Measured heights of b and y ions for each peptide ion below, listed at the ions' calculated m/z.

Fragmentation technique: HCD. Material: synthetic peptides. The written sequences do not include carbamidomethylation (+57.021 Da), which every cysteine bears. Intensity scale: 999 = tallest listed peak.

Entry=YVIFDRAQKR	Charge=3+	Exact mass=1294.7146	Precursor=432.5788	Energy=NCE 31
M/Z, INTENSITY, label
175.119, 160, y1
263.139, 70, b2
329.709, 150, y5 2+
387.222, 40, y6 2+
460.757, 270, y7 2+
502.310, 30, y4
517.299, 999, y8 2+
523.292, 30, b4
566.833, 270, y9 2+
$$$$

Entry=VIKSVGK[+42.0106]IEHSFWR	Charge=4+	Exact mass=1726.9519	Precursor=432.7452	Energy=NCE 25
M/Z, INTENSITY, label
175.119, 20, y1
213.160, 60, b2
361.198, 30, y2
366.682, 80, y5 2+
382.201, 10, y8 3+
401.209, 20, y9 3+
428.287, 10, b4
431.204, 50, y6 2+
487.746, 150, y7 2+
505.940, 999, y12 3+
508.267, 50, y3
543.635, 619, y13 3+
572.799, 80, y8 2+
595.299, 130, y4
601.309, 340, y9 2+
650.844, 140, y10 2+
694.359, 999, y11 2+
732.358, 70, y5
758.407, 70, y12 2+
861.400, 60, y6
974.484, 40, y7
1201.611, 20, y9
$$$$

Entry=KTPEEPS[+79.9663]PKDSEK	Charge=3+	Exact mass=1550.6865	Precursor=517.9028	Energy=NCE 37
M/Z, INTENSITY, label
147.113, 937, y1
230.150, 375, b2
352.185, 624, y6 2+
363.187, 687, y3
478.214, 500, y4
606.309, 375, y5
661.779, 375, y11 2+
703.362, 999, y6
967.413, 562, y8
$$$$

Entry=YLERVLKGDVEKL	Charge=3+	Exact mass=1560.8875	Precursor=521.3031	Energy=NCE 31
M/Z, INTENSITY, label
132.102, 389, y1
260.197, 444, y2
277.155, 278, b2
331.187, 111, b5 2+
389.239, 111, y3
394.729, 166, y7 2+
451.777, 111, b7 2+
480.287, 111, b8 2+
488.308, 166, y4
537.801, 333, b9 2+
562.298, 111, b4
578.856, 166, y10 2+
587.335, 166, b10 2+
603.335, 55, y5
643.377, 999, y11 2+
651.856, 555, b11 2+
660.356, 666, y6
661.367, 500, b5
699.919, 721, y12 2+
715.904, 777, b12 2+
774.451, 777, b6
788.451, 222, y7
902.546, 166, b7
1074.594, 55, b9
$$$$

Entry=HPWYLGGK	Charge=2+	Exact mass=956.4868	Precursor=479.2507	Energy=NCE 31
M/Z, INTENSITY, label
147.113, 260, y1
204.134, 220, y2
235.119, 729, b2
261.156, 480, y3
374.240, 420, y4
410.721, 809, y7 2+
421.198, 40, b3
537.303, 599, y5
584.262, 90, b4
697.346, 30, b5
723.382, 500, y6
754.367, 30, b6
811.389, 160, b7
820.435, 999, y7
$$$$